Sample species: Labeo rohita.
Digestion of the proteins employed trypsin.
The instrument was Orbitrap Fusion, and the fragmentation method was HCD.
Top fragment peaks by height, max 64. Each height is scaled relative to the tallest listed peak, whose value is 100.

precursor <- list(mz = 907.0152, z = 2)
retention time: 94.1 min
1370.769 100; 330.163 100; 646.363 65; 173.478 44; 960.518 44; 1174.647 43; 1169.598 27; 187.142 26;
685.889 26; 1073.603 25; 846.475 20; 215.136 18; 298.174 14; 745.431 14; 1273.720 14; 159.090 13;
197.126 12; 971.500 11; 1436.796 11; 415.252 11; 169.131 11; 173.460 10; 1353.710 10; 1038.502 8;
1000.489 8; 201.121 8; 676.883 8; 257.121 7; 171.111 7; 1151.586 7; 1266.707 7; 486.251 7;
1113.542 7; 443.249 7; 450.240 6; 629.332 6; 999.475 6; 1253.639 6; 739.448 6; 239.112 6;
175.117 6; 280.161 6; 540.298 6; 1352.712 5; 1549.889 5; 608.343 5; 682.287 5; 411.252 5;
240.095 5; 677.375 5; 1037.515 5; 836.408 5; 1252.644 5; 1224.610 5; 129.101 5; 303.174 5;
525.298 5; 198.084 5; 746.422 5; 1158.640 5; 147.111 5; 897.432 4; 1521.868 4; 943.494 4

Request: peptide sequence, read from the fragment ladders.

Neutral precursor mass: 1812.016 Da, from m/z 907.0152 at charge 2+.

Start at 19.018 (water plus a proton) and follow the y series from the C-terminus:
y1 175.117: +156.099 = R
y2 303.174: +128.057 = Q
y3 450.240: +147.066 = F
y5 646.363: +196.123 = a mass that would fit P + V
y6 745.431: +99.068 = V
y7 846.475: +101.044 = T
y8 960.518: +114.043 = N
y9 1073.603: +113.085 = L/I
y10 1174.647: +101.044 = T
y11 1273.720: +99.073 = V
y12 1370.769: +97.049 = P
Spacing between the final y ion and MH+: 442.25 = an unresolved gap

The b series goes from the N-terminus, and its starting value is a proton (1.007):
b2 215.136: +214.129 = a mass that would fit L/I + T
b3 330.163: +115.027 = D
b4 443.249: +113.086 = L/I
b5 540.298: +97.049 = P

What the steps support is {214.129}DLPVTLNTV{196.123}FQR; they leave the rest open. I and L are not distinguished.

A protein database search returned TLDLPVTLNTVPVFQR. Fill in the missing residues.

The gap of 214.129 is TL, calculated 214.132.
The gap of 196.123 is PV, calculated 196.121.
Calculated mass 1812.015 Da; observed 1812.016 Da.

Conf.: 0.99
Peak identities:
175.117: y1
187.142: a2
197.126: b2-H2O
201.121: int VT
215.136: b2
280.161: int PVT-H2O
298.174: int PVT
303.174: y2
330.163: b3
415.252: a4
443.249: b4
450.240: y3
525.298: int PVTLN
540.298: b5
629.332: y5-NH3
646.363: y5
676.883: y12-H2O++
677.375: y12-NH3++
685.889: y12++
745.431: y6
846.475: y7
943.494: y8-NH3
960.518: y8
1073.603: y9
1174.647: y10
1273.720: y11
1370.769: y12